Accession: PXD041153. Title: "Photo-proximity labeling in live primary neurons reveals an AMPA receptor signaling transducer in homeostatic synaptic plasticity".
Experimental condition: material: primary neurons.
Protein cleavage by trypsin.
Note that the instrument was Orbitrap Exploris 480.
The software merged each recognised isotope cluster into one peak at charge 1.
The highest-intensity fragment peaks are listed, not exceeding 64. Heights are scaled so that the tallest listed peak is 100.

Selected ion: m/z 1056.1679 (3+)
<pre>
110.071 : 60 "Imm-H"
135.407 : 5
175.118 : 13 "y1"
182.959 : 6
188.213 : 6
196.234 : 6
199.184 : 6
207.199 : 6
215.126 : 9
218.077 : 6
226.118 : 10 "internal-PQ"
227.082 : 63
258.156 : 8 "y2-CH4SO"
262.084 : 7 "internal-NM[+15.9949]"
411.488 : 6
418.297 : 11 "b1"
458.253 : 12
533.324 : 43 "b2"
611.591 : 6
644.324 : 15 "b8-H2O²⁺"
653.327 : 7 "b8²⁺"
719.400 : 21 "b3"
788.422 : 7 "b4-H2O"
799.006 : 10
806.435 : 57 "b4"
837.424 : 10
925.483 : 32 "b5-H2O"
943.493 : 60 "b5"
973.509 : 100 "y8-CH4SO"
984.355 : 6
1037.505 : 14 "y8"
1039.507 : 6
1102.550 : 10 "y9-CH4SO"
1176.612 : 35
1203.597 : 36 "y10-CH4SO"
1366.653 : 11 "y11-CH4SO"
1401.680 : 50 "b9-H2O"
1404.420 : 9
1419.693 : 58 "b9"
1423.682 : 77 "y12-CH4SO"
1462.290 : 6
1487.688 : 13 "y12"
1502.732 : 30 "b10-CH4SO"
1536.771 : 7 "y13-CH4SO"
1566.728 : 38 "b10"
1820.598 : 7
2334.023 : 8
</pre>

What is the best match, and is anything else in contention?
[+304.2071]-LDWSHNFTNM[+15.9949]LGYTEPQFTELM[+15.9949]R
Estimated confidence: 99%

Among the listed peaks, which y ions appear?
y1, y8 and y12.

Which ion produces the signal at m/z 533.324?
The m/z 533.324 peak is b2, meaning the first 2 residues (LD), charge 1+.

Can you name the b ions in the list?
b1, b2, b3, b4, b5, b8, b9 and b10.

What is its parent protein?
Citrate synthase (rCG_42519, A6KSC0), residues 234 to 256 (not unique: other genes encoding it, 1).